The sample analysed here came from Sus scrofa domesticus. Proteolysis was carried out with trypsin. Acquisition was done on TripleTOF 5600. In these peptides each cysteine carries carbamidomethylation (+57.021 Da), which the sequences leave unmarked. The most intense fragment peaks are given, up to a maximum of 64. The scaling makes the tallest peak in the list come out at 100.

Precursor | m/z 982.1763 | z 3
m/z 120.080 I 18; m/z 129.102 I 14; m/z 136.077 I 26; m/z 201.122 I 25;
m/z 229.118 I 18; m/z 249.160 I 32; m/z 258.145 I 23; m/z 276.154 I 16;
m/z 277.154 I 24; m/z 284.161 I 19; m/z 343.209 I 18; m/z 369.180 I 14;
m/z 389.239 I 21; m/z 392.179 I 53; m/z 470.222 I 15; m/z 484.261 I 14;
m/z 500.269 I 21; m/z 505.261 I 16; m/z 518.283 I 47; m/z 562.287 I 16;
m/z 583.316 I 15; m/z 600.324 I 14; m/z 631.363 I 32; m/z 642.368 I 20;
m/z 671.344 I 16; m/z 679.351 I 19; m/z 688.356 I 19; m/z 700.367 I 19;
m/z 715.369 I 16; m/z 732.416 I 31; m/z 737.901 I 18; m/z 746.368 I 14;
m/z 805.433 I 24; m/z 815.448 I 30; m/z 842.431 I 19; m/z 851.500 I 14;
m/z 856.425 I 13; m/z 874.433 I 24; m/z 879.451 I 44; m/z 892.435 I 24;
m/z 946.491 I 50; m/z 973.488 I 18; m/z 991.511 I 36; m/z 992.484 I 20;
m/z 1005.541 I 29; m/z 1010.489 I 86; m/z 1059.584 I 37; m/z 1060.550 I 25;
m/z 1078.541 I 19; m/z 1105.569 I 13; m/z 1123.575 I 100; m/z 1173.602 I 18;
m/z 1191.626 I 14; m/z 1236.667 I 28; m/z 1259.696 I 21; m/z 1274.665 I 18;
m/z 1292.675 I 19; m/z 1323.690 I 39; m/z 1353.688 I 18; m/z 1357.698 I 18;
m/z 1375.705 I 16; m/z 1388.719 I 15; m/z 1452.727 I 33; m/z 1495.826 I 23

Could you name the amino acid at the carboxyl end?
Lysine (K).

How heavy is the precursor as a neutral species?
2943.507 Da, found by subtracting 1.00728 from the m/z and multiplying the difference by 3.

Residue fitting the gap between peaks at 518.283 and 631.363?
That is a gap of 113.080, so it matches leucine or isoleucine (L/I) (residue mass 113.084).

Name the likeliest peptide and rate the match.
YLDLGTTQVSLTTVESILMM[Oxidation]TLELEK (prob. 98%)

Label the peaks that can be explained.
  1123.575 y9
  1010.489 y8
  392.179 b3
  946.491 y8-CH4SO
  518.283 y4
  879.451 y7
  1323.690 y11
  991.511 b9
  1452.727 y12
  631.363 y5
  249.160 a2
  732.416 y6
  815.448 y7-CH4SO
  1236.667 y10
  136.077 immonium Y
  201.122 int SL
  277.154 b2
  892.435 b8
  874.433 b8-H2O
  258.145 y2-H2O
  500.269 y4-H2O
  389.239 y3
  1259.696 y11-CH4SO
  992.484 y8-H2O
  1078.541 b10
  1292.675 b12
  229.118 int LD
  973.488 b9-H2O
  1173.602 b11-H2O
  1274.665 b12-H2O
  1375.705 b13-H2O
  276.154 y2
  562.287 b5
  505.261 b4
  129.102 y1-H2O
  746.368 b7-H2O
  1191.626 b11
  1105.569 y9-H2O

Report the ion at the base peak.
The signal at m/z 1123.575 corresponds to y9, namely the last 9 residues (LMMTLELEK), charge 1+.

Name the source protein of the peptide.
Leucine-rich repeat-containing protein 37A (A0A480VF63), residues 1329 to 1354 (other genes whose proteins hold it: 14).